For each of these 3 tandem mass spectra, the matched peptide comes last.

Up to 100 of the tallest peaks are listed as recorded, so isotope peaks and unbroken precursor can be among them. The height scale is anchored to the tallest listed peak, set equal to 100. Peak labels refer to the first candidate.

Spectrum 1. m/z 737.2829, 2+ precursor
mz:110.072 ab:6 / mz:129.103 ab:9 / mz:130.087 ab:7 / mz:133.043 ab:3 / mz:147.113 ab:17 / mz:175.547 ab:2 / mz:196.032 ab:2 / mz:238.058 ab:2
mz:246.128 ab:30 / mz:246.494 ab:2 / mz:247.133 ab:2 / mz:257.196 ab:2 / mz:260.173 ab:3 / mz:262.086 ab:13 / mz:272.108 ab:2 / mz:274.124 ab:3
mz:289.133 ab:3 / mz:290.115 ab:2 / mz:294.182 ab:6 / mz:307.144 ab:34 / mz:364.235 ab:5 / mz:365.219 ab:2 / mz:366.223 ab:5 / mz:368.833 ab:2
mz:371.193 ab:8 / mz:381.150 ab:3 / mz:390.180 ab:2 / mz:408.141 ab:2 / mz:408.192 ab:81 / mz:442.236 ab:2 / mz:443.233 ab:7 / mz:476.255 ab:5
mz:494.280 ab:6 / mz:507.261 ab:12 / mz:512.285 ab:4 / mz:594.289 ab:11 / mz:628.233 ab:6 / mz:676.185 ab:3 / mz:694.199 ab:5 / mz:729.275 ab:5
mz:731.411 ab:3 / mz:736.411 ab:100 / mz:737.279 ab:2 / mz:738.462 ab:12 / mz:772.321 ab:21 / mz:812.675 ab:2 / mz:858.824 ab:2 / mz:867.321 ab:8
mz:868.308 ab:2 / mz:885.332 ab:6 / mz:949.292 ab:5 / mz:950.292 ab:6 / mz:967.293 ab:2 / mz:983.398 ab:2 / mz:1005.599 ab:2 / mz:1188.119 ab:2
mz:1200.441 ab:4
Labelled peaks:
y1 147.113
y2 307.144
y3 408.192
y4 507.261
y5 594.289
y8 983.398
y10 1200.441
b2 274.124
b5 628.233
b6 729.275
b8 967.293
y1-H2O 129.103
y1-NH3 130.087
y2-H2O 289.133
y2-NH3 290.115
y3-H2O 390.180
b8-H2O 949.292
a1 133.043
a2 246.128
int(TC(cam)) 262.086
Imm-H 110.072
a2 isotope 247.133
Proposed peptides:
* C(cam)IGC(cam)HTC(triox)SVTC(cam)K - probable

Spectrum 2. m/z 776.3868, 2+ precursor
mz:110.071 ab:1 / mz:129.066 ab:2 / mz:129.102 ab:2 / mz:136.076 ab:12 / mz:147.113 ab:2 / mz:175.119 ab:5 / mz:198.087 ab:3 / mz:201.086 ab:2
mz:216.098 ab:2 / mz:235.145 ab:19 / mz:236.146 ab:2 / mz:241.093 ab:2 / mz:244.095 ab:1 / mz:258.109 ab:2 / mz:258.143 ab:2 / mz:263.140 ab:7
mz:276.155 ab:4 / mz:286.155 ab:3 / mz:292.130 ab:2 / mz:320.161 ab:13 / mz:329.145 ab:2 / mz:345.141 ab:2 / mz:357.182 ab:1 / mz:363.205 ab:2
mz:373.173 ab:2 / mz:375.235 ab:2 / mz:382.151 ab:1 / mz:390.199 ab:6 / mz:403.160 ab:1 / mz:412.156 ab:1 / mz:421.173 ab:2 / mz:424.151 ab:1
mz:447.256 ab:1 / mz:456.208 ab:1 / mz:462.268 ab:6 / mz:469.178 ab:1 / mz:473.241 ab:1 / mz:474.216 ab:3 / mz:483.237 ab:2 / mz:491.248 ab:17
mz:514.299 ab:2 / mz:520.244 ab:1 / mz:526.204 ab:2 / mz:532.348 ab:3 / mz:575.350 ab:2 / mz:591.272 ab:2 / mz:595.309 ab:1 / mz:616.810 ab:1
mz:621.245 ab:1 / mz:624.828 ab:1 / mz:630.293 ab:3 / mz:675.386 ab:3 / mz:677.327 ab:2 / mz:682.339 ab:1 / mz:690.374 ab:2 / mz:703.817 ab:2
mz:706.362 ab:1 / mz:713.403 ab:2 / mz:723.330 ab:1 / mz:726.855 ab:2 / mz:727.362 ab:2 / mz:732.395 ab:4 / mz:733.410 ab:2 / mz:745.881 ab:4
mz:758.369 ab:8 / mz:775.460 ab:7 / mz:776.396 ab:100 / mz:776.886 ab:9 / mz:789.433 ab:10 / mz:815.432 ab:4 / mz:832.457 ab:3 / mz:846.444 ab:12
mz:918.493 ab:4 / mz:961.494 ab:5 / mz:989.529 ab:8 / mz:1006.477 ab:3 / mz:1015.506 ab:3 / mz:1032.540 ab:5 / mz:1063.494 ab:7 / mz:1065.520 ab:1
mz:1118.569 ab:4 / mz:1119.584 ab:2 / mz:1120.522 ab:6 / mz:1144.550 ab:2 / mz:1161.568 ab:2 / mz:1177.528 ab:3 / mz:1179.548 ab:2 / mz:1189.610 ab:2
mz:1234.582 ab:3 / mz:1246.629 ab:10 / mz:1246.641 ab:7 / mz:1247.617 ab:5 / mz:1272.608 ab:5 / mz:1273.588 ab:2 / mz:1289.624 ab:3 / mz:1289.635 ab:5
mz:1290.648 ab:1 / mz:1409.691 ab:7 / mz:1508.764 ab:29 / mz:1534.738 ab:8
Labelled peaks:
y1 147.113
y2 276.155
y3 447.256
y4 575.350
y5 690.374
y7 832.457
y8 961.494
y9 1032.540
y10 1161.568
y11²⁺ 616.810
y12 1289.635
y13²⁺ 726.855
b2 263.140
b3 320.161
b5 520.244
b6 591.272
y1-H2O 129.102
y2-H2O 258.143
y7-NH3 815.432
y9-NH3 1015.506
y10-NH3 1144.550
y12-NH3 1272.608
b12-NH3²⁺ 630.293
a2 235.145
int(GAE) 258.109
int(YGA) 292.130
int(GAEA) 329.145
int(YGAE) 421.173
Imm-Y 136.076
a2 isotope 236.146
y13²⁺ isotope 727.362
y12 isotope 1290.648
Proposed peptides:
* VYGAEAEAADKK(carb)EK - probable

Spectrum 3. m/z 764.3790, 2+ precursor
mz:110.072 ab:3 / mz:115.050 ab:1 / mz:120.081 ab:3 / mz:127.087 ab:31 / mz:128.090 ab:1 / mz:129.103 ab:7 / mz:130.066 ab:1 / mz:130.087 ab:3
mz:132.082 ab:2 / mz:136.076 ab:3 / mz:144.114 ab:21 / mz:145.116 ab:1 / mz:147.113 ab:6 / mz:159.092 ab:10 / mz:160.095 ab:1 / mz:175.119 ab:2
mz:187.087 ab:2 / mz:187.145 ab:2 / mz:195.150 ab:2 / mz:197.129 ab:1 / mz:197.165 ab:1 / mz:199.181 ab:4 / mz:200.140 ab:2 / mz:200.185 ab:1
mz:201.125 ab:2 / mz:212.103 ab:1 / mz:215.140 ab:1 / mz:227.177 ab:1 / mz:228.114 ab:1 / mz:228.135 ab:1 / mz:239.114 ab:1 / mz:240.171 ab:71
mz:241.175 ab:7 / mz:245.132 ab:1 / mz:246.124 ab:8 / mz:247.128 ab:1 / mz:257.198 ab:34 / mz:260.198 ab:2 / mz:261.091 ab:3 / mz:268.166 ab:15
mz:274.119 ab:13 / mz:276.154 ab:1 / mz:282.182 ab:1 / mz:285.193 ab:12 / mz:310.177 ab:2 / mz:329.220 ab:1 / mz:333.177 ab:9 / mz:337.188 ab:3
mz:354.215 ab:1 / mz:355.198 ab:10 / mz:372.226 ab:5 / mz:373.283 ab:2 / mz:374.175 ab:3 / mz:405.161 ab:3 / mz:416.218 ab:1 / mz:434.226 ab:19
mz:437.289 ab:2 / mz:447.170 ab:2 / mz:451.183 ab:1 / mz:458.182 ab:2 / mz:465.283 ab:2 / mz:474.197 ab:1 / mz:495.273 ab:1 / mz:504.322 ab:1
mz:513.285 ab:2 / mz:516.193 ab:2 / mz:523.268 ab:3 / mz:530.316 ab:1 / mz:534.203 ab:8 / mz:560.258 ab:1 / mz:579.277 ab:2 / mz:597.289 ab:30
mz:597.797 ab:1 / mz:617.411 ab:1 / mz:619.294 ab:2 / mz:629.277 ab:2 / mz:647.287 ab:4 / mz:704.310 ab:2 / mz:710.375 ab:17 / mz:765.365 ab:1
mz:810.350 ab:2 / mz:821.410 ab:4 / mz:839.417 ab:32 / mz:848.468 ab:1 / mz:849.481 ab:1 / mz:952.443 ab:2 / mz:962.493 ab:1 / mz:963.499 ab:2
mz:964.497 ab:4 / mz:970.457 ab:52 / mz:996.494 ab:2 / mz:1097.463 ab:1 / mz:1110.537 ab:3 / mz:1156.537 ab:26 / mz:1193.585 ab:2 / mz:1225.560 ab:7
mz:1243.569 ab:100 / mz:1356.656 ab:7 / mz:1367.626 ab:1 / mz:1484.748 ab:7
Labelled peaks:
y1 147.113
y2 276.154
y3 333.177
y4 434.226
y5 597.289
y6 710.375
y7 839.417
y8 970.457
y9 1156.537
y10 1243.569
y11 1356.656
b2 285.193
b3 372.226
y1-H2O 129.103
y1-NH3 130.087
y4-H2O 416.218
y5-H2O 579.277
y7-H2O 821.410
y8-H2O 952.443
y10-H2O 1225.560
b2-NH3 268.166
b3-H2O 354.215
b3-NH3 355.198
a1 144.114
a2 257.198
int(IS) 201.125
int(SW-CO) 246.124
int(ME) 261.091
int(SW) 274.119
int(MEI) 374.175
int(SWM) 405.161
int(WME) 447.170
int(YTGE) 451.183
int(SWME) 534.203
int(WMEI) 560.258
Imm-Y 136.076
Imm-W 159.092
a1 isotope 145.116
Imm-W isotope 160.095
int(SW-CO) isotope 247.128
Proposed peptides:
* K(carb)ISWMEIYTGEK - probable

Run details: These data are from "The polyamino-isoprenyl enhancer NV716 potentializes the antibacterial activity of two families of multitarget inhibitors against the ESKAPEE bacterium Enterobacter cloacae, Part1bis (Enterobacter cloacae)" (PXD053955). Taxon: Enterobacter cloacae. Protease: trypsin. Measurements were performed with Q Exactive Plus as the instrument. Processing: isotope clusters collapsed and converted to charge 1; other peaks left as measured.